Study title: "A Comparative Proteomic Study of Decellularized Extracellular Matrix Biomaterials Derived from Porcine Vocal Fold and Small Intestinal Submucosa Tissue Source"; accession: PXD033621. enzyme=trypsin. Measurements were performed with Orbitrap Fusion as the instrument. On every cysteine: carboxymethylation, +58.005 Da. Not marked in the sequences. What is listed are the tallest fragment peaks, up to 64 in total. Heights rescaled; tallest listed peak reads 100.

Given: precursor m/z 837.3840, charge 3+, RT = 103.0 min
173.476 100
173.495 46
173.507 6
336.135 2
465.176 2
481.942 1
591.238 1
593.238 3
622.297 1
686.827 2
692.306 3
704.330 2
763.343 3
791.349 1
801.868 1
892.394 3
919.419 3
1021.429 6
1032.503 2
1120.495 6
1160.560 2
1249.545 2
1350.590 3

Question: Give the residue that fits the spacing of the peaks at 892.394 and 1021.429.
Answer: Spacing 129.035 -> glutamate (E), residue mass 129.043.

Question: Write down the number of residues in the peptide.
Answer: Residues: 21.

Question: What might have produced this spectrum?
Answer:
* KM[+15.9949]EADLSQLQTEVEEAVQECR | near certain

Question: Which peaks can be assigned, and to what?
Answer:
y8	1021.429
y9	1120.495
y5	692.306
y7	892.394
b8	919.419
y4	593.238
y6	763.343
y11	1350.590
b9	1032.503
b10	1160.560
y2	336.135
b12-H2O++	686.827
b6	704.330
y10	1249.545
y3	465.176
b11-H2O++	622.297
b7	791.349
b5	591.238